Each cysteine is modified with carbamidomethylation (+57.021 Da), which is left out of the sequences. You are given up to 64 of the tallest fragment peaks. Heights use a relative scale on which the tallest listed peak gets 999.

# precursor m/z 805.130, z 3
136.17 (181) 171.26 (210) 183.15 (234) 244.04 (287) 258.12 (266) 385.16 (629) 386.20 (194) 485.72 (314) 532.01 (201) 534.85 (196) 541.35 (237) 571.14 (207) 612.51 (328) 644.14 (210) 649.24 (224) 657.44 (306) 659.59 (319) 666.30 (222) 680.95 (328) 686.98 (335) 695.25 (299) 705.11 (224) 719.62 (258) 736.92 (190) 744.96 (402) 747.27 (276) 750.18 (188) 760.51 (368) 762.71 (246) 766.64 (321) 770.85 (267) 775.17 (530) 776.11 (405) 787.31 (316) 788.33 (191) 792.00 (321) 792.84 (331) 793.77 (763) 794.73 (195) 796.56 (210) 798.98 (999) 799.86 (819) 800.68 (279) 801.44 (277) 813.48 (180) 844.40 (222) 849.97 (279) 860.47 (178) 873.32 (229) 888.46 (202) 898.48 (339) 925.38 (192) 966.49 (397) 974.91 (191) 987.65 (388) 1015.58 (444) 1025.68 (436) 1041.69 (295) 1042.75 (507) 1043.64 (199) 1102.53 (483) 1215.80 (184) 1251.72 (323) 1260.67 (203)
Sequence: RLETFIPLAPLHQLGNLDPIR (80%)
Labelled peaks: y3+ = 385.16 | y3+ 13C = 386.20 | b8++ = 485.72 | y12++ = 686.98 | b12++ = 695.25 | b20+++ or y20-H2O+++ = 747.27 | b13-H2O++ = 750.18 | b6+ = 760.51 | b15++ = 844.40 | y9+ = 1025.68 | b9+ = 1041.69 | b11+ = 1251.72

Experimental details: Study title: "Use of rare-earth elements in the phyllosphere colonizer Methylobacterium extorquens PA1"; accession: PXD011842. The specimen is from Methylorubrum extorquens PA1. The protease used was trypsin. Spectra were acquired by HCD fragmentation; the instrument was Orbitrap Fusion. Fragment masses are of low resolution, good to about 0.5 m/z.